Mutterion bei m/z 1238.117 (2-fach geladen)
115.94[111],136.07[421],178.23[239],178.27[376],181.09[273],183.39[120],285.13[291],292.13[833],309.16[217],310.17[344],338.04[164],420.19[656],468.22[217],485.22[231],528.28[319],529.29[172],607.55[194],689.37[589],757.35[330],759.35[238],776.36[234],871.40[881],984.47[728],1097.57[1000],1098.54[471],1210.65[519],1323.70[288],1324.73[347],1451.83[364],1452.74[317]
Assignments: 310.17 [y2 +YK]; 528.28 [y4 +FA]; 757.35 [y6 +ND]; 871.40 [y7 +N]; 984.47 [y8 +L]; 1097.57 [y9 +L]; 1210.65 [y10 +L]; 292.13 [b2 +YQ]; 420.19 [b3 +Q]; 776.36 [b6 +LNE]; 689.37 [y12-17^2+]; 136.07 [immonium Y]
Shortlist:
- YQQLNETM[+15.9949]GALLLLNNDFAYK 0.99
Chemical formula: C111H171N27O35S; Calculated monoisotopic mass: 2474.2152 Da; Share of listed intensity explained: 60%; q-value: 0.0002; Precursor neutral mass: 2474.219 Da; Stretches of unproven order: Y1-Q2, L4-E6, T7-L11, N16-D17, F18-A19, Y20-K21

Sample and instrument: Conditions of this sample: organism: Saccharomyces cerevisiae. The peptides come from proteins digested with trypsin. Fragmented by HCD.